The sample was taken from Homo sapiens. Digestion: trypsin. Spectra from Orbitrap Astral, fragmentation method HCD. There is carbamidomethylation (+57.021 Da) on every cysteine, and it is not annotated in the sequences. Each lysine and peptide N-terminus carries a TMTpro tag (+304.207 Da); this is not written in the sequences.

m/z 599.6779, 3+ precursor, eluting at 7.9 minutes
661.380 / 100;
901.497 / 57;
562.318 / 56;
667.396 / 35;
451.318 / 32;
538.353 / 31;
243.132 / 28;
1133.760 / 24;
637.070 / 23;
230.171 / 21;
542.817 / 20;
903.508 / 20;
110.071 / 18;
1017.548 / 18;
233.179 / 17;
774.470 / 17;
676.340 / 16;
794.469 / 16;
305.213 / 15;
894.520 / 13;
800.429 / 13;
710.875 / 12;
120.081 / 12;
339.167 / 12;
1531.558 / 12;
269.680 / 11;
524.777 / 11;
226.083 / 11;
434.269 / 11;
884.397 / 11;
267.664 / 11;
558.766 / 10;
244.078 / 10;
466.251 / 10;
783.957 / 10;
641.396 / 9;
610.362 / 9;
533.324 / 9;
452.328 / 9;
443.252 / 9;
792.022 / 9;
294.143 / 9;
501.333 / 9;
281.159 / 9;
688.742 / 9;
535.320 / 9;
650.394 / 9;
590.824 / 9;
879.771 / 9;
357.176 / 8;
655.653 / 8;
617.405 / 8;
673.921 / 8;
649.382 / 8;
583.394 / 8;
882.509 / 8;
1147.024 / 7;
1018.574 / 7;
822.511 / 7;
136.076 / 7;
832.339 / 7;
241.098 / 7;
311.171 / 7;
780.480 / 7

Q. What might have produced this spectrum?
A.
* EQVLENLESK (0.99)

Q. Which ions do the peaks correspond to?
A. y2++ 269.680 | whole tag 305.213 | internal LEN-H2O 339.167 | internal LEN 357.176 | y1 451.318 | y2 538.353 | b2 562.318 | y3-H2O 649.382 | b3 661.380 | y3 667.396 | b4 774.470 | y4 780.480 | y5 894.520 | b5 903.508 | b6 1017.548

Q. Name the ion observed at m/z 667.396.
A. m/z 667.396 is due to y3, that is, the last 3 residues (ESK), charge 1+.

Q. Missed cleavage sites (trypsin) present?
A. The peptide contains none.

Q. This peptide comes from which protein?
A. Thiosulfate sulfurtransferase (TST, Q16762), residues 166 to 175.

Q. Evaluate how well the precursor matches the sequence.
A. Referenced to the computed m/z of 599.6798, the error is -3.2 ppm.